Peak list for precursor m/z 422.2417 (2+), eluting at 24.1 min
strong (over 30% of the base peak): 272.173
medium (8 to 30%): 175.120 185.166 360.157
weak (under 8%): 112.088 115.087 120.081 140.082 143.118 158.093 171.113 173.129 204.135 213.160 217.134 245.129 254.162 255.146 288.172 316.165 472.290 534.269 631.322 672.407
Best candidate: VLPFDPR
Estimated confidence: fairly confident
Not ruled out: nothing close
Chemical formula: C40H62N10O10
Theoretical neutral mass: 842.4650 Da
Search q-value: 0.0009
Source protein: Cartilage intermediate layer protein 2 (CILP2, Q8IUL8)
Protein positions: 537-543
Stretches of unproven order: V1-L2, F4-D5
Fragment matches: 272.173 y2, 185.166 a2, 175.120 y1, 360.157 internal PFD, 217.134 internal PF-CO, 255.146 y2-NH3, 631.322 y5, 213.160 b2, 316.165 y5^2, 245.129 internal PF, 534.269 y4, 254.162 y2-H2O, 158.093 y1-NH3, 120.081 immonium F, 112.088 immonium R-NH3

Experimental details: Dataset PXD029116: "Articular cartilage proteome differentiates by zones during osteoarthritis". Material from Homo sapiens was analysed. Experimental condition: material: articular cartilage; extract: deep zone. The proteins were cleaved with trypsin. The mass spectrometer was Q Exactive.